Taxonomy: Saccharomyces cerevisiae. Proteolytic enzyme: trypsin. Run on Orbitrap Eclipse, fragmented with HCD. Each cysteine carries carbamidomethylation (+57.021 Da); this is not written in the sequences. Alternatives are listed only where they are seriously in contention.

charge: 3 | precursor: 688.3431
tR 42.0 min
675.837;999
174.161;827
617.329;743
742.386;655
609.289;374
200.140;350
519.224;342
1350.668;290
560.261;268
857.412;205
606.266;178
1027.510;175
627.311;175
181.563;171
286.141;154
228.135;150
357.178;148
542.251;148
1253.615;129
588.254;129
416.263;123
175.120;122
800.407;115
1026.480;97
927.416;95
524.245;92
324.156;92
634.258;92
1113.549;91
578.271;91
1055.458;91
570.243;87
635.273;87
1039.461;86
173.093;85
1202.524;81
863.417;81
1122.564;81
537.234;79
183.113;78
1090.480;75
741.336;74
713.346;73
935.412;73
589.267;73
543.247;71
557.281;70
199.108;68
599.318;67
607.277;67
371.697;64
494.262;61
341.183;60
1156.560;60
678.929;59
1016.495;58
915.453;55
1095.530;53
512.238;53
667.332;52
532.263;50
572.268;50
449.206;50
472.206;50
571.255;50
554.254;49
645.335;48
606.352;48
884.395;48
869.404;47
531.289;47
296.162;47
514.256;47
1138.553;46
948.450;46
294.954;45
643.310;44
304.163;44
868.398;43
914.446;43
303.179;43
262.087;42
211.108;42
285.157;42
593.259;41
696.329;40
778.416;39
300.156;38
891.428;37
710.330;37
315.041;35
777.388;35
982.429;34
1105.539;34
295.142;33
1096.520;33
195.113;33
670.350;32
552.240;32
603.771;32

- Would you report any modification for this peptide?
  Yes. Modification entry: acetylation on K6 and acetylation on K10.

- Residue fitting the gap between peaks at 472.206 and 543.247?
  The gap equals 71.041 and corresponds to alanine (A), which has a residue mass of 71.037.

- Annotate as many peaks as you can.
  175.120  y1
303.179  y2
416.263  y3
531.289  y4
645.335  y5
742.386  y6
371.697  y6++
857.412  y7
1027.510  y8
1156.560  y9
1253.615  y10
627.311  y10++
1350.668  y11
675.837  y11++
228.135  b2
357.178  b3
472.206  b4
543.247  b5
713.346  b6
1138.553  y9-H2O
211.108  b2-NH3
200.140  a2
324.156  internal PPE
494.262  internal K(ac)PPE
512.238  internal PEK(ac)D
609.289  internal PPEK(ac)D

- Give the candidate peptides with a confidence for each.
  NLEDAK(ac)PPEK(ac)DPNDLQR - 0.90

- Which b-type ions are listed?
  b2, b3, b4, b5 and b6.